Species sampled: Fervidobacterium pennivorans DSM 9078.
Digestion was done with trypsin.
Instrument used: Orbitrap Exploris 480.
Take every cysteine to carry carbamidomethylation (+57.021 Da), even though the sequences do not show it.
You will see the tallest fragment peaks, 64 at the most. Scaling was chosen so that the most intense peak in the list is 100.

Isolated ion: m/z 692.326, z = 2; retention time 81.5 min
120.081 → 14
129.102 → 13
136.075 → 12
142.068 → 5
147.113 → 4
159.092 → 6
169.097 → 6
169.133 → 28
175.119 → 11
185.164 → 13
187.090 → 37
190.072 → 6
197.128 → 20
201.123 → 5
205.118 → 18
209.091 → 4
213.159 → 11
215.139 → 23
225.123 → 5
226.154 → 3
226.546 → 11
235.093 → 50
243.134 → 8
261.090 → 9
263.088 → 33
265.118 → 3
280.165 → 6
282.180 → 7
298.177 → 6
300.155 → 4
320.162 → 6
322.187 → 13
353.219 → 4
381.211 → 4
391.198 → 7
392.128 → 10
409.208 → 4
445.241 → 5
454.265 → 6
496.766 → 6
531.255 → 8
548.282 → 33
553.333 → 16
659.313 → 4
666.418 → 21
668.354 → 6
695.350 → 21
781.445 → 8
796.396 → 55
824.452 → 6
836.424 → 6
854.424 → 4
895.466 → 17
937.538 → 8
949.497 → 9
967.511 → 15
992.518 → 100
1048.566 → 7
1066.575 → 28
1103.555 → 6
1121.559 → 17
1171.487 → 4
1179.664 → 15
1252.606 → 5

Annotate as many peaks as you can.
175.119  y(1)
322.187  y(2)
548.282  y(4)
695.350  y(5)
796.396  y(6)
895.466  y(7)
992.518  y(8)
496.766  y(8)²⁺
1121.559  y(9)
1252.606  y(10)
263.088  b(2)
392.128  b(3)
531.255  y(4)-NH3
1103.555  y(9)-H2O
235.093  a(2)
169.133  internal PV-CO
197.128  internal PV
201.123  internal VT
261.090  internal ME
280.165  internal PVT-H2O
298.177  internal PVT
445.241  internal PVTF
120.081  imm(F)

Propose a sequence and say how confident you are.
{"MMEPVTFPEFR": "99%"}